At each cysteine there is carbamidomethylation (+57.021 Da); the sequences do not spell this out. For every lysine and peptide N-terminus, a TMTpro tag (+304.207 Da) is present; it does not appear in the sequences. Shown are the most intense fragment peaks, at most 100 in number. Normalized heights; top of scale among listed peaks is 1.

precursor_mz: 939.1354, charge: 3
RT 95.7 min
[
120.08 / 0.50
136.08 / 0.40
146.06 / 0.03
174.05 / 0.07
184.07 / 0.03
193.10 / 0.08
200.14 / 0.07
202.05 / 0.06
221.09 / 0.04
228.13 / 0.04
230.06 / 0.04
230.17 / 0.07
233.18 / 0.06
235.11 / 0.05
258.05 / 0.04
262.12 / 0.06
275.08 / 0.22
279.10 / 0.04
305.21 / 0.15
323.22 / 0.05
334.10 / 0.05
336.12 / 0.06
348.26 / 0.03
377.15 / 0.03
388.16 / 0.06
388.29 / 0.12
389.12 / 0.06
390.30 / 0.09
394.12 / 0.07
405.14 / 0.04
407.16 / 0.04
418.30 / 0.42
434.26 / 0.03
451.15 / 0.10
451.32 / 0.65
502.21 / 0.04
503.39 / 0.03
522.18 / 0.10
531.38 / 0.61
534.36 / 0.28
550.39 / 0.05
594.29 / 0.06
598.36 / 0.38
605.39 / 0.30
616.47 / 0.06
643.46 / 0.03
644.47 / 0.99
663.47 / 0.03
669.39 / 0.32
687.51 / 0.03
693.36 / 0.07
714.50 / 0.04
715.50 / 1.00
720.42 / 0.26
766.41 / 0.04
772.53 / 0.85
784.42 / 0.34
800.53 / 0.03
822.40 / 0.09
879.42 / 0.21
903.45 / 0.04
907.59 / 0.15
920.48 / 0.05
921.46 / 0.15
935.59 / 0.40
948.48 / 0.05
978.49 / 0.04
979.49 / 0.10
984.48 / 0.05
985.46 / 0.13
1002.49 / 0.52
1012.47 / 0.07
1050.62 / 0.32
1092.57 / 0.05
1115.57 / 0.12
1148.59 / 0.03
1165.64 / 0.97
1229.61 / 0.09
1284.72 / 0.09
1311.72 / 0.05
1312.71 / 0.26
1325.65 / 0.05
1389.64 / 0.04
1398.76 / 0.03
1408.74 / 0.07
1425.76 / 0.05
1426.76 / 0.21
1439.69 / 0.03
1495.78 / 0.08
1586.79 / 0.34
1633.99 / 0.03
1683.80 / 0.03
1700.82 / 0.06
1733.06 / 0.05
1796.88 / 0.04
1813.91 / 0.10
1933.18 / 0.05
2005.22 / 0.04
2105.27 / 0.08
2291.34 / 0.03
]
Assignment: LLLAGYDDFNCNIW(+31.99)DAM(+15.99)K
Reliability: 90%
Chemical formula: C113[13C]14H193N25[15N]4O38S2; Monoisotopic mass: 2814.3854 Da; Mass error: -0.4 ppm; Matched intensity: 84%; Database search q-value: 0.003; From protein: Guanine nucleotide-binding protein G(I)/G(S)/G(T) subunit beta-2 (Gnb2, P54313); Residues: 284-301; Organism: Rattus norvegicus; Neutral mass: 2814.384 Da; Residues the ladder does not order: none
Fragment annotation: 120.08 [F immonium], 136.08 [Y immonium], 193.10 [internal GY-CO], 200.14 [internal NI-CO], 221.09 [internal GY], 228.13 [internal NI], 262.12 [internal FN], 275.08 [internal NC], 279.10 [internal YD], 305.21 [intact tag], 334.10 [internal W(+31.99)D], 336.12 [internal GYD], 377.15 [internal DFN], 388.16 [internal CNI], 389.12 [internal NCN], 390.30 [a1+], 394.12 [internal YDD], 405.14 [internal W(+31.99)DA], 407.16 [internal AGYD], 418.30 [b1+], 451.15 [internal GYDD], 451.32 [y1+], 502.21 [internal NCNI], 503.39 [a2+], 531.38 [b2+], 534.36 [y2-CH4SO+], 598.36 [y2+], 605.39 [y3-CH4SO+], 616.47 [a3+], 644.47 [b3+], 669.39 [y3+], 687.51 [a4+], 715.50 [b4+], 720.42 [y4-CH4SO+], 766.41 [y4-H2O+], 772.53 [b5+], 784.42 [y4+], 907.59 [a6+], 935.59 [b6+], 984.48 [y5-H2O+], 985.46 [y5-NH3+], 1002.49 [y5+], 1050.62 [b7+], 1115.57 [y6+], 1165.64 [b8+], 1229.61 [y7+], 1284.72 [a9+], 1312.71 [b9+], 1325.65 [y8-CH4SO+], 1389.64 [y8+], 1398.76 [a10+], 1408.74 [b10-H2O+], 1426.76 [b10+], 1439.69 [y9-CH4SO+], 1586.79 [b11+], 1683.80 [b12-NH3+], 1700.82 [b12+], 1796.88 [b13-NH3+], 1813.91 [b13+]

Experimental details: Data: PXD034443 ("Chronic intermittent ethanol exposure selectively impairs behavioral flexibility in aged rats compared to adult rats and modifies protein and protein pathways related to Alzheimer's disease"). The origin of the sample is Rattus norvegicus. The sample: material: hippocampus; time: aged (70 weeks old at start); tmt mix: ethanol gavage and water gavage rats; fraction: 13. Cleaved with trypsin. What were the spectra measured on? Q Exactive HF.